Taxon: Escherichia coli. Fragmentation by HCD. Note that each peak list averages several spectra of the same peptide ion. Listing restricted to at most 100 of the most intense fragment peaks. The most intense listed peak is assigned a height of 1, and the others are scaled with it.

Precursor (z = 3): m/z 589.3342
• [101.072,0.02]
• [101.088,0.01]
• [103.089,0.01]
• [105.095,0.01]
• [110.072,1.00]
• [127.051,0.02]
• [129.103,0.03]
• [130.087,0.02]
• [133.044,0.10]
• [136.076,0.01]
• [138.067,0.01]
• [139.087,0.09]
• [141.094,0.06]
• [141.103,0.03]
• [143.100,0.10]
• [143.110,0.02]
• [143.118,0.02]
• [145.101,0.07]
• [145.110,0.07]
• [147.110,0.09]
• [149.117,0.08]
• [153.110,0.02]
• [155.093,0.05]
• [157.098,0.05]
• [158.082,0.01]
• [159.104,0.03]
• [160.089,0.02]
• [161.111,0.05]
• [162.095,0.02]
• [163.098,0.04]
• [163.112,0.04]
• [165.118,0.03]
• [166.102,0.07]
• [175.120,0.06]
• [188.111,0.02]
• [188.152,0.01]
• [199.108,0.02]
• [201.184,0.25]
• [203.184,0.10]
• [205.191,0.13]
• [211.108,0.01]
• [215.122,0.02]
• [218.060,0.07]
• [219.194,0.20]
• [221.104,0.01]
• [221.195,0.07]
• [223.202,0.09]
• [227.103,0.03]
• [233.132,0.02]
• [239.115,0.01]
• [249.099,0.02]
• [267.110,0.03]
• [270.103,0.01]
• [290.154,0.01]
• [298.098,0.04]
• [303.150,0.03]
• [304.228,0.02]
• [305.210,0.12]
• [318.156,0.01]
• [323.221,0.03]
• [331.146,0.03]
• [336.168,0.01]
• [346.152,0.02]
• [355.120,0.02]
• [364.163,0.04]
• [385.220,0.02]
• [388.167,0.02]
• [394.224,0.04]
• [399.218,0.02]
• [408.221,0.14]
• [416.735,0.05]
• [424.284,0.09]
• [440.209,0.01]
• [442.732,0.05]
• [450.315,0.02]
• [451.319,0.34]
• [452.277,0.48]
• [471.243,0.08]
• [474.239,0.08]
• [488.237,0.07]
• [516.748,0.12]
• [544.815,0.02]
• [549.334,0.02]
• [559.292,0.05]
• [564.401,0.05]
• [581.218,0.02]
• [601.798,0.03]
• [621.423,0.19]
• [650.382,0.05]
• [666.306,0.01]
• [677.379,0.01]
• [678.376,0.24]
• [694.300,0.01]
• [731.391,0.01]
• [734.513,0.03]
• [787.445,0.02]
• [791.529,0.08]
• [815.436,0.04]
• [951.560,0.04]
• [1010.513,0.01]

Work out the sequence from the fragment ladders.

The precursor is at m/z 589.3342, its charge is 3+, and its neutral mass is 1764.981 Da.

Beginning at water plus a proton (19.018), read the y ions from the C-terminus:
y1 451.319: +432.301 = K(+304.21)
y2 564.401: +113.082 = L/I
y3 621.423: +57.022 = G
y4 734.513: +113.090 = L/I
y5 791.529: +57.016 = G
y ion 951.560: +160.031 = tentatively C + G, order unknown
Remaining mass between the last y ion and MH+: 814.43 = a gap, left open

Stepping through the b ions from the N-terminus, beginning from a proton (1.007):
b1 452.277: +451.270 = F with the terminal +304.21
b2 549.334: +97.057 = P
b3 678.376: +129.042 = E
b4 815.436: +137.060 = H

What the steps support is [iTRAQ8plex]-FPEH(160.031 Da)GLGLK[iTRAQ8plex]; they leave the rest open. L stands for leucine or isoleucine, which have the same mass.

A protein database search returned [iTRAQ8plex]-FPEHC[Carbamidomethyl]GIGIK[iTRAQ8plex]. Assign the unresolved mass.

Gap 160.031 -> C[Carbamidomethyl] (160.031)
Total: 1764.981 Da calculated, 1764.981 Da from the precursor.

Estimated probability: 0.99
Fragment ions: 110.07 imm H; 133.04 imm C(cam); 199.11 int PE-CO; 218.06 int C[Carbamidomethyl]G; 227.10 int PE; 239.12 int EH-CO; 249.10 int EH-H2O; 267.11 int EH; 270.10 int HC[Carbamidomethyl]-CO; 298.10 int HC[Carbamidomethyl]; 305.21 intact tag; 331.15 int C[Carbamidomethyl]GI; 346.15 int PEH-H2O; 355.12 int HC[Carbamidomethyl]G; 364.16 int PEH; 388.17 int C[Carbamidomethyl]GIG; 399.22 b_4-H2O^2; 408.22 b_4^2; 424.28 a_1; 451.32 y_1; 452.28 b_1; 488.24 b_5^2; 516.75 b_6^2; 544.82 y_7^2; 549.33 b_2; 564.40 y_2; 581.22 int PEHC[Carbamidomethyl]G; 601.80 b_8^2; 621.42 y_3; 650.38 a_3; 678.38 b_3; 694.30 int PEHC[Carbamidomethyl]GI; 734.51 y_4; 787.45 a_4; 791.53 y_5; 815.44 b_4; 951.56 y_6